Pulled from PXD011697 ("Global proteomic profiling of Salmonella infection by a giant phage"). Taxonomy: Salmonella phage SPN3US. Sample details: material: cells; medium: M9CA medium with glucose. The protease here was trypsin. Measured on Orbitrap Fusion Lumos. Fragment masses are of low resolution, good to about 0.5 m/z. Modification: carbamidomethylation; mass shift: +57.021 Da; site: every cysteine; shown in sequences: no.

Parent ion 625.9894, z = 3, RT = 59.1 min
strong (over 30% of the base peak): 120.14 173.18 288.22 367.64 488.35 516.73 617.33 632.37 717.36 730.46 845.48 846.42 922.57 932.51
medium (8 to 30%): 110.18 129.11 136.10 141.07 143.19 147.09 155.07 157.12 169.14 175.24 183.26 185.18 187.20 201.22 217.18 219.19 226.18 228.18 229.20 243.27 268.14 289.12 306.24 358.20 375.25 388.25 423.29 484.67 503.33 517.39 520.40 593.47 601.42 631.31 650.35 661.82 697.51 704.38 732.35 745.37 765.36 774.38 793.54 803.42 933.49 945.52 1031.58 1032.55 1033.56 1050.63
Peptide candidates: {"IFRDGQQVSDLELAER": "99%"}
Error: -1.2 ppm
Matched intensity: 35%
Bond coverage: 7 of 15
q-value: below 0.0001
Protein: Uncharacterized protein (SPN3US_0029, G5DEC2)
Protein positions: 133-148
Fragment annotation:
- y1, 175.24
- y3, 375.25
- y4, 488.35
- y5, 617.33
- y6, 730.46
- y8, 932.51
- b6, 717.36
- y1-18, 157.12
- y3-17, 358.20
- b2-18, 243.27
- b7^2 or y7^2, 423.29
- y9^2 or b9^2, 516.73
- y7 or b7, 845.48
- y9 or b9, 1031.58
- immonium F, 120.14
- y8 M+1, 933.49